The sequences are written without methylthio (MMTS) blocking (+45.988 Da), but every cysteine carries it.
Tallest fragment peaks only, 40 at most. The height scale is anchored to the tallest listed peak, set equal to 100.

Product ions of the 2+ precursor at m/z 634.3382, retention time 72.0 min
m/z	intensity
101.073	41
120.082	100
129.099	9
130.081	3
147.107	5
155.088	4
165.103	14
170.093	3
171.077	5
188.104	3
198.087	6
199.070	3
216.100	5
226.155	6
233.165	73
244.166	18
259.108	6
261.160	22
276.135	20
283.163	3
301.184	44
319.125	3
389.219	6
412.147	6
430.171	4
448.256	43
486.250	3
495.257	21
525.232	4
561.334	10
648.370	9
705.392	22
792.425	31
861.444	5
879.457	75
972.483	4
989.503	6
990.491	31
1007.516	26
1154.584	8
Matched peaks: 120.082: F immonium; 188.104: internal QS-CO; 198.087: internal QS-H2O; 216.100: internal QS; 226.155: y2-H2O; 233.165: a2; 244.166: y2; 261.160: b2; 276.135: internal FQ; 301.184: y3; 319.125: internal SSGS; 389.219: b3; 448.256: y4; 495.257: y10-H2O++; 561.334: y5; 648.370: y6; 705.392: y7; 792.425: y8; 861.444: y9-H2O; 879.457: y9; 989.503: y10-H2O; 990.491: y10-NH3; 1007.516: y10; 1154.584: y11
Call: IFQSSGSIFGPK, probability 0.99
PTMs: none
Mass error: +0.8 ppm
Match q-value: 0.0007
Protein's organism: Solanum tuberosum
Neutral mass: 1266.662 Da

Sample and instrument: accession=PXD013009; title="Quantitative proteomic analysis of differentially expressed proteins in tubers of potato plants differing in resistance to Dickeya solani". Source species: Solanum tuberosum. Recorded for this sample: material: tuber tissue. Proteins were cut into peptides with trypsin. Acquired on Q Exactive.